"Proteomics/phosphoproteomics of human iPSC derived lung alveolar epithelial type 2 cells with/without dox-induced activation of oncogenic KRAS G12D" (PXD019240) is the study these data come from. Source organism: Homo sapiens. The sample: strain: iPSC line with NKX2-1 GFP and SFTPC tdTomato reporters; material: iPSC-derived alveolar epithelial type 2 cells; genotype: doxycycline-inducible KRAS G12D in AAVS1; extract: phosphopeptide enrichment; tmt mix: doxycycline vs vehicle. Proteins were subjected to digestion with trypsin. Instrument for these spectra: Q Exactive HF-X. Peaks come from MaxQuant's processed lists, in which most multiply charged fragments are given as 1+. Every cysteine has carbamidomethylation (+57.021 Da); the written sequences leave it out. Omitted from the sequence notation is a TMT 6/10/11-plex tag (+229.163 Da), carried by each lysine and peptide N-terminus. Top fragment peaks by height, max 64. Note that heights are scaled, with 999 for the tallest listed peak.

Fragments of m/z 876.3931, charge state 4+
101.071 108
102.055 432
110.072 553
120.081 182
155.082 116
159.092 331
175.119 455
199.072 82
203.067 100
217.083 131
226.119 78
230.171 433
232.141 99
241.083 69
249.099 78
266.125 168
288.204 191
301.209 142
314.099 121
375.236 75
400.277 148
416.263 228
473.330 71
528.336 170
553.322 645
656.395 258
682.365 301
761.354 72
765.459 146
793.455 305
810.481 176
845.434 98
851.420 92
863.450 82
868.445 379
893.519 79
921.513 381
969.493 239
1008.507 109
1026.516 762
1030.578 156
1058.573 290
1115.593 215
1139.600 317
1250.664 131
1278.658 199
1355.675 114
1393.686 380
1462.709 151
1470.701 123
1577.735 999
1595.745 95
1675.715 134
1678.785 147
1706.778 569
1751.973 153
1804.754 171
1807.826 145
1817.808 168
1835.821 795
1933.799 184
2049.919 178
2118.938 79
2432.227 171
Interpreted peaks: y1 +R 175.12, y2 +L 288.20, y3 +Q 416.26, y4 +H 553.32, y5 +E 682.37, y6 +W 868.45, y7 +T 969.49, y8 +G 1026.52, y9 +L 1139.60, y11 +SE 1355.68, y12 +D 1470.70, b1 +A 301.21, b2 +V 400.28, b3 +Q 528.34, b4 +Q 656.40, b5 +H 793.46, b6 +Q 921.51, b7 +H 1058.57, b8 +G 1115.59, b9 +Y 1278.66, b10 +D 1393.69, b12 +S(ph)D 1675.72, b13 +E 1804.75, b14 +E 1933.80, y6-NH3 851.42, y8-H2O 1008.51, b11-H3PO4 1462.71, b12-H3PO4 1577.74, b13-H3PO4 1706.78, b14-H3PO4 1835.82, b16-H3PO4 2049.92, a5 765.46, a6 893.52, a7 1030.58, a9 1250.66, SE-H2O internal 199.07, DS internal 203.07, SE internal 217.08, QH internal 266.13, Imm-Q 101.07, Imm-E 102.06, Imm-H 110.07, Imm-W 159.09, cleaved tag 230.17
Best hit: AVQQHQHGYDS(ph)DEEVDSELGTWEHQLR
Assignment confidence: 99%
Lower-ranked matches: -
Calculated mass: 3501.5426 Da
Precursor error: +0.2 ppm
Bonds covered: 24 of 26
From protein: SURP and G-patch domain-containing protein 1 (SUGP1, Q8IWZ8)
Location: 475-501
Species: Homo sapiens